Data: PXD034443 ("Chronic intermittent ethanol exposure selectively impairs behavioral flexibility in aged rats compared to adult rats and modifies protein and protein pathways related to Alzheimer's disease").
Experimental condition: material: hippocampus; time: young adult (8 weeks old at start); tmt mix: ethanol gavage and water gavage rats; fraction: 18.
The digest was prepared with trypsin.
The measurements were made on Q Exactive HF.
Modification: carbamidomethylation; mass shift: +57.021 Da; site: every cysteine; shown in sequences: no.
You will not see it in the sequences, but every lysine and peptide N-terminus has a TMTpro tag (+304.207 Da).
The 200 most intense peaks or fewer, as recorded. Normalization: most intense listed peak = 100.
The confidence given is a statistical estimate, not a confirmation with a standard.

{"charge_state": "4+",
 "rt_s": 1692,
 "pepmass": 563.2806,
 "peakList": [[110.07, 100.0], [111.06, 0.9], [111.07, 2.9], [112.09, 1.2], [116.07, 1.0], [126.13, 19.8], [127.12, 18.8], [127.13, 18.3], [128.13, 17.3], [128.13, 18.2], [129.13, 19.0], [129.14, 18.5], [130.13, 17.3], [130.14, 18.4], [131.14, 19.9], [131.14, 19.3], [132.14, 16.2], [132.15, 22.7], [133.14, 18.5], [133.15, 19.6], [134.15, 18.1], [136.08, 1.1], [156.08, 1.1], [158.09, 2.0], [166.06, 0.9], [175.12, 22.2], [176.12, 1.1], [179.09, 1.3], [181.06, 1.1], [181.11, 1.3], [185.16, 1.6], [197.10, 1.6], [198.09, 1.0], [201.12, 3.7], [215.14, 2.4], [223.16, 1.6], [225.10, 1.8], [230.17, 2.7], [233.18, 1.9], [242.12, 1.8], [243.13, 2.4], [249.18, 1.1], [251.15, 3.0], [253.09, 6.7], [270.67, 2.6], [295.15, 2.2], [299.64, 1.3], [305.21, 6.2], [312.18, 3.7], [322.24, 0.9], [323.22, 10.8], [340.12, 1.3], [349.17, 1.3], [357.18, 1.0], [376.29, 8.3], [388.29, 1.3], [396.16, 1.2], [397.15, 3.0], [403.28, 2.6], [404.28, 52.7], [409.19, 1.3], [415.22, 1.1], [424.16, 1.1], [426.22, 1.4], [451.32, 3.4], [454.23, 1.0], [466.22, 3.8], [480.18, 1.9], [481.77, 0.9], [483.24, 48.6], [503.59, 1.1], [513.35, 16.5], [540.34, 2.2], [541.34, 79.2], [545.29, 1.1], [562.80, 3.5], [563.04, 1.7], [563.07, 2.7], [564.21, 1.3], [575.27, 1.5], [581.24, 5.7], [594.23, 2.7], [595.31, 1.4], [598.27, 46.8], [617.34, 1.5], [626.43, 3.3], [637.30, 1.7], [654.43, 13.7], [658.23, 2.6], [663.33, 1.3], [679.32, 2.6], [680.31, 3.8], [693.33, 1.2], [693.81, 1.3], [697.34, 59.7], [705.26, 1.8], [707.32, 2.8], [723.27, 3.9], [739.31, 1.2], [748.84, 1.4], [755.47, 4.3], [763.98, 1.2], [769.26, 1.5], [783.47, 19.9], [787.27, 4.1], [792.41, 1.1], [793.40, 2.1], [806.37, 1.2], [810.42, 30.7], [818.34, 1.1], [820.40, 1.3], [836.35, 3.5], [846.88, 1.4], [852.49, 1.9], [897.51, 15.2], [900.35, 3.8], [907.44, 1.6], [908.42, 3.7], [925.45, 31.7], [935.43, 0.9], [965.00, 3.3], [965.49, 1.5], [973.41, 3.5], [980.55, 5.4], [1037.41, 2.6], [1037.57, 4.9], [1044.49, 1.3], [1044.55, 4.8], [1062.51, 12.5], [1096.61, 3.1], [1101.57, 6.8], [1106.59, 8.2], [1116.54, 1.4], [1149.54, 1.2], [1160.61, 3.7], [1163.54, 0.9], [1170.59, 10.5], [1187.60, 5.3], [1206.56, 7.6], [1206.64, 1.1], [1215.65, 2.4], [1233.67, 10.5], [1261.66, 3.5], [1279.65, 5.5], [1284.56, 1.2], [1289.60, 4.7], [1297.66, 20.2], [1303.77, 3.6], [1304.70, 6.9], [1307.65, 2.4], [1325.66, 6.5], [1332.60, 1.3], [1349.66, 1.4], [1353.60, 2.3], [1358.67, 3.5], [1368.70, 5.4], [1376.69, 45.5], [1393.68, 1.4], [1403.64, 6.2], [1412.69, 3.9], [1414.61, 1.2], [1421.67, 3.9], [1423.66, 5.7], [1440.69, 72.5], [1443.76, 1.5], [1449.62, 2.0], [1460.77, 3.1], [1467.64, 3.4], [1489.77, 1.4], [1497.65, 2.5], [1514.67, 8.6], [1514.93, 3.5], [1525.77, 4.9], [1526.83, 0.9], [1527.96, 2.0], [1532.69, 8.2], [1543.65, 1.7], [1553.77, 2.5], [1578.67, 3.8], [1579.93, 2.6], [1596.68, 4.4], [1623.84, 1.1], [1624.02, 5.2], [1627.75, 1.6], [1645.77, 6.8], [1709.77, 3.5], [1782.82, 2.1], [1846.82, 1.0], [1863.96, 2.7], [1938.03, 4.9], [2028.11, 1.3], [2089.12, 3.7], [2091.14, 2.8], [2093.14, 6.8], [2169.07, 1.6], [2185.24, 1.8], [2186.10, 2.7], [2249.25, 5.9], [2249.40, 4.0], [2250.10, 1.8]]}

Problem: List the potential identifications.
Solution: VHLENM[Oxidation]GSHDIVDGNHR 99%

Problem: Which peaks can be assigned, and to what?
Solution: 110.07 [imm H], 111.07 [imm H isotope], 112.09 [imm R-NH3], 126.13 [reporter ion], 127.12 [reporter ion], 127.13 [reporter ion], 128.13 [reporter ion], 128.13 [reporter ion], 129.13 [reporter ion], 129.14 [reporter ion], 130.13 [reporter ion], 130.14 [reporter ion], 131.14 [reporter ion], 131.14 [reporter ion], 132.14 [reporter ion], 132.15 [reporter ion], 133.14 [reporter ion], 133.15 [reporter ion], 134.15 [reporter ion], 158.09 [y(1)-NH3+], 175.12 [y(1)+], 176.12 [y(1)+ isotope], 197.10 [internal SH-CO], 215.14 [internal LE-CO], 223.16 [internal HL-CO], 225.10 [internal SH], 242.12 [y(4)++], 243.13 [internal LE], 251.15 [internal HL], 253.09 [internal HD], 295.15 [y(2)-NH3+], 299.64 [y(5)++], 305.21 [whole tag], 312.18 [y(2)+], 340.12 [internal SHD], 349.17 [y(6)++], 357.18 [internal LEN], 376.29 [a(1)+], 397.15 [internal GSHD], 404.28 [b(1)+], 409.19 [y(3)-NH3+], 424.16 [internal DGNH], 426.22 [y(3)+], 454.23 [y(8)-H2O++], 466.22 [y(4)-NH3+], 483.24 [y(4)+], 513.35 [a(2)+], 541.34 [b(2)+], 575.27 [y(10)++], 581.24 [y(5)-NH3+], 598.27 [y(5)+], 626.43 [a(3)+], 654.43 [b(3)+], 663.33 [b(9)++], 679.32 [y(6)-H2O+], 680.31 [y(6)-NH3+], 697.34 [y(6)+], 755.47 [a(4)+], 783.47 [b(4)+], 792.41 [y(7)-H2O+], 793.40 [y(7)-NH3+], 810.42 [y(7)+], 846.88 [y(15)-NH3++], 897.51 [b(5)+], 907.44 [y(8)-H2O+], 908.42 [y(8)-NH3+], 925.45 [y(8)+], 980.55 [b(6)-CH4SO+], 1037.57 [b(7)-CH4SO+], 1044.49 [y(9)-H2O+], 1044.55 [b(6)+], 1062.51 [y(9)+], 1101.57 [b(7)+], 1149.54 [y(10)+], 1170.59 [b(8)-H2O+], 1206.56 [y(11)+], 1261.66 [b(9)-CH4SO+], 1289.60 [y(12)-CH4SO+], 1297.66 [a(9)+], 1307.65 [b(9)-H2O+], 1325.66 [b(9)+], 1353.60 [y(12)+], 1376.69 [b(10)-CH4SO+], 1403.64 [y(13)-CH4SO+], 1412.69 [a(10)+], 1423.66 [b(10)-NH3+], 1440.69 [b(10)+], 1449.62 [y(13)-H2O+], 1467.64 [y(13)+], 1489.77 [b(11)-CH4SO+], 1525.77 [a(11)+], 1532.69 [y(14)-CH4SO+], 1553.77 [b(11)+], 1578.67 [y(14)-H2O+], 1596.68 [y(14)+], 1645.77 [y(15)-CH4SO+], 1709.77 [y(15)+], 1782.82 [y(16)-CH4SO+], 1846.82 [y(16)+], 2250.10 [precursor+]